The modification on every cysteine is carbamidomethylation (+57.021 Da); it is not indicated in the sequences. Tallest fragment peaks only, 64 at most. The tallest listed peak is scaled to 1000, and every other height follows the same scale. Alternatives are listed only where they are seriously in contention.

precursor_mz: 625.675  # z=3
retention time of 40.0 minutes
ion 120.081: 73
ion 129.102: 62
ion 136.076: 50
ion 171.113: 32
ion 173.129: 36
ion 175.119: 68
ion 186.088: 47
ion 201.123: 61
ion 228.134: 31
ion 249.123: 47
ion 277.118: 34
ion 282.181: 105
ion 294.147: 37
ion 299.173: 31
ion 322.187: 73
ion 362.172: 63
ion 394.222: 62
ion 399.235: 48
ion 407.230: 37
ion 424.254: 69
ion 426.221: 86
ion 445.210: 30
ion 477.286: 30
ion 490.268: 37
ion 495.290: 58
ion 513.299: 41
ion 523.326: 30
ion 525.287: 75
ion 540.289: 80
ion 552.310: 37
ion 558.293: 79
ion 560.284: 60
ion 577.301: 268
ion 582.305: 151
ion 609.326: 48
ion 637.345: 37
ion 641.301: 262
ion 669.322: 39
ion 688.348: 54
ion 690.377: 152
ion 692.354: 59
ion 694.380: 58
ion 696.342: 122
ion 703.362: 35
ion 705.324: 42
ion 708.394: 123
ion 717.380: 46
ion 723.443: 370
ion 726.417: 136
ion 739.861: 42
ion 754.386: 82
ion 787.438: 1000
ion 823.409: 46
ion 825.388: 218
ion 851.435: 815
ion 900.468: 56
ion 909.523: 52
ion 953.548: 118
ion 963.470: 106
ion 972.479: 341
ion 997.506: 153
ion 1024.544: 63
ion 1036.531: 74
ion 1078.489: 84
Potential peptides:
#1 VTVLGAAGGIGQPLSM[Oxidation]LM[Oxidation]K (prob. 0.99)
Mods: oxidation on M16 and oxidation on M18 | Elemental formula: C81H143N21O25S2 | Monoisotopic mass: 1874.0005 Da | Order not shown by the fragments: V1-T2, V3-G5, A6-G9, G11-Q12, S15-M16, M18-K19
Ions assigned: 129.102 (y1-H2O) | 173.129 (a2) | 186.088 (int. AGG) | 201.123 (b2) | 228.134 (int. GGI) | 277.118 (y2-NH3) | 282.181 (b3-H2O) | 294.147 (y2) | 299.173 (int. IGQ) | 394.222 (y7-CH4SO++) | 407.230 (y3) | 426.221 (y7++) | 445.210 (int. PLSM[Oxidation]) | 490.268 (y4-CH4SO) | 523.326 (b6-H2O) | 558.293 (int. PLSM[Oxidation]L) | 577.301 (y5-CH4SO) | 641.301 (y5) | 703.362 (y14++) | 708.394 (b9-H2O) | 726.417 (b9) | 754.386 (y6) | 787.438 (y7-CH4SO) | 851.435 (y7) | 1036.531 (y9)

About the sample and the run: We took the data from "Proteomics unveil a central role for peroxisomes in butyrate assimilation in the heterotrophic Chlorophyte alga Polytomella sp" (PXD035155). The material is from Polytomella sp. SAG 198.80. Sample details: strain: SAG 198.80; material: cells; medium: HBP medium with butyrate (1 gC/L); time: exponential growth phase. The digesting enzyme was trypsin. Tandem mass spectra were obtained on Q Exactive HF.